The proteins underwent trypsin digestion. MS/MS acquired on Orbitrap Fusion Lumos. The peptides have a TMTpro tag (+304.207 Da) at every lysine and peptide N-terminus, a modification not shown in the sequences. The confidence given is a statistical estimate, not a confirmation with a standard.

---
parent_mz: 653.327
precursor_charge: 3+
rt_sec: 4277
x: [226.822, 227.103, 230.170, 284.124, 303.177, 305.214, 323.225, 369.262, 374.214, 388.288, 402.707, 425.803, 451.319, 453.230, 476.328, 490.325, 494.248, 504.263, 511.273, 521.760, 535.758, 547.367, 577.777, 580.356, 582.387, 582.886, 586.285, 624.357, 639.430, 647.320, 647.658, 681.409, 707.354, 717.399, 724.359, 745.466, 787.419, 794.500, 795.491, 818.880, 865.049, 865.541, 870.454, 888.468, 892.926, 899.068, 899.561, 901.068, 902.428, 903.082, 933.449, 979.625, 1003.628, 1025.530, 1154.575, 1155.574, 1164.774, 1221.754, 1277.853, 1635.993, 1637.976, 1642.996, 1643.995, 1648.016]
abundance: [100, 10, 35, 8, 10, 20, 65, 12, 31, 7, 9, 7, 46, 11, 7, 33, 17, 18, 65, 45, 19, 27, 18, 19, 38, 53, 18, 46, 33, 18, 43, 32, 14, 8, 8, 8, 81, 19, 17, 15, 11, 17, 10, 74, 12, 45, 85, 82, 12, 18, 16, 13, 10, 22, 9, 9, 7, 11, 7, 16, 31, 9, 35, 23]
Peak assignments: y(2) (303.177), cleaved tag (305.214), y(3) (374.214), y(4)-NH3 (494.248), y(8)-H2O^2 (504.263), y(4) (511.273), b(7)^2 (535.758), b(8)^2 (586.285), y(5) (624.357), parent-H2O^3 (647.320), parent-NH3^3 (647.658), b(10)^2 (724.359), y(6) (787.419), y(7)-H2O (870.454), y(7) (888.468), b(6) (933.449), y(8) (1025.530), y(9) (1154.575), y(9) M+1 (1155.574)
Matches:
#1 PEGSEEHTYLHAQR | 99%
Mods: only the fixed ones
Molecular formula: C78[13C]7H129N23[15N]2O28
Theoretical neutral mass: 1956.9614 Da
Explained intensity: 32%
Bonds covered: 8 of 13
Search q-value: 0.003
Neutral mass: 1956.959 Da
Peptide ends: one end was not made by the enzyme
Stretches of unproven order: P1-E5, Q13-R14